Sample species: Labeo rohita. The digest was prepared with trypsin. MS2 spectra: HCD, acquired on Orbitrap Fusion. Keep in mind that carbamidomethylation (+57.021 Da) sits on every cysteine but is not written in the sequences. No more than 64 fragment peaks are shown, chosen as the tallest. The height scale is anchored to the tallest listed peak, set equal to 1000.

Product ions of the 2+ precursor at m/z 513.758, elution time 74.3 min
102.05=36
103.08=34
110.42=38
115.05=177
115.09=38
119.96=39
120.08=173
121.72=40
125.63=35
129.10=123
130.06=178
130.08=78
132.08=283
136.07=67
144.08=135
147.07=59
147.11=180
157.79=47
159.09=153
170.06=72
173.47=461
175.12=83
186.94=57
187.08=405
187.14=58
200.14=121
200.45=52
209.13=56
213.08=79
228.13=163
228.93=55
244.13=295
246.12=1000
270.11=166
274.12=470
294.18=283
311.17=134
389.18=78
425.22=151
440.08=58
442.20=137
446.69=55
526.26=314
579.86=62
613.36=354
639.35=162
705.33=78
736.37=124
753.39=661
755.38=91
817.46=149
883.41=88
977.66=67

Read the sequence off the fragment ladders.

Taking the precursor at m/z 513.758 with its charge of 2+, we get a neutral mass of 1025.501 Da.

The y-ion series, read from the C-terminus, with a start of 19.018 (water plus a proton):
y1 147.11: +128.09 = K
y2 294.18: +147.07 = F
y3 425.22: +131.04 = M
y4 526.26: +101.04 = T
y5 639.35: +113.09 = L/I
y6 753.39: +114.04 = N
From the end of the y ladder to the whole peptide (MH+): 273.12 = a gap that could be C(+57.02) + L/I, or S + W

Result: [273.12]NLTMFK, incomplete where a mass is shown. L is written for L/I.

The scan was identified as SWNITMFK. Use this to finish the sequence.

SW weighs 273.111, for the gap of 273.12.
Calculated mass 1025.500 Da; observed 1025.501 Da.

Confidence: confident
Ions assigned: a2 = 246.12 | y6 = 753.39 | b2 = 274.12 | y4 = 526.26 | y2 = 294.18 | y1 = 147.11 | immonium F = 120.08 | int(NI) = 228.13 | y5 = 639.35 | immonium W = 159.09 | y3 = 425.22 | y6-NH3 = 736.37 | y1-H2O = 129.10 | int(NI-CO) = 200.14 | y1-NH3 = 130.08